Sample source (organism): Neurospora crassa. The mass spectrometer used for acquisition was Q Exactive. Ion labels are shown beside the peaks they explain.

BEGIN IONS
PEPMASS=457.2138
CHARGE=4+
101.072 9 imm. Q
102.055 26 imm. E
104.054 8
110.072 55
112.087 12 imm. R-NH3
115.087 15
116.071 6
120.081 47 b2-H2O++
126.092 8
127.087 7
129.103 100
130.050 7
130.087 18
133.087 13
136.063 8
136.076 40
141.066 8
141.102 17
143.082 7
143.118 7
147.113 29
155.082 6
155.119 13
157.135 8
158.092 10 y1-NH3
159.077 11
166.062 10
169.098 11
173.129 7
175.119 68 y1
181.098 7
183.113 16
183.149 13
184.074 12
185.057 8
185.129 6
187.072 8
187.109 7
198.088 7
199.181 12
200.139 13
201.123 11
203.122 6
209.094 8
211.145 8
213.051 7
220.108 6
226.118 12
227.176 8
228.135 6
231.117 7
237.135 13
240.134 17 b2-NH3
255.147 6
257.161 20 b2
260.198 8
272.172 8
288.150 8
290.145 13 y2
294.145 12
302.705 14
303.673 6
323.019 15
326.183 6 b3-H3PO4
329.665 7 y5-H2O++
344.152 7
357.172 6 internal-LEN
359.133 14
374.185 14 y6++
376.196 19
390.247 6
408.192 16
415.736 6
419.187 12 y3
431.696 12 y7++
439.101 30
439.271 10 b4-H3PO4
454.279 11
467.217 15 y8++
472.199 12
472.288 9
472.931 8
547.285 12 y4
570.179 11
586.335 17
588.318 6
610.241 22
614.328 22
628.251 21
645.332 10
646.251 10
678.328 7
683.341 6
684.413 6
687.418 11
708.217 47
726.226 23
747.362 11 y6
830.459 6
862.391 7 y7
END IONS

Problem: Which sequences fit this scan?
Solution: KQS(ph)LENLADAEKEDR [99%]

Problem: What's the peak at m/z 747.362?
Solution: The ion y6 gives the peak at m/z 747.362; it corresponds to the last 6 residues (AEKEDR), charge 1+.

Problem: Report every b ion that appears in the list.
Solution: b2.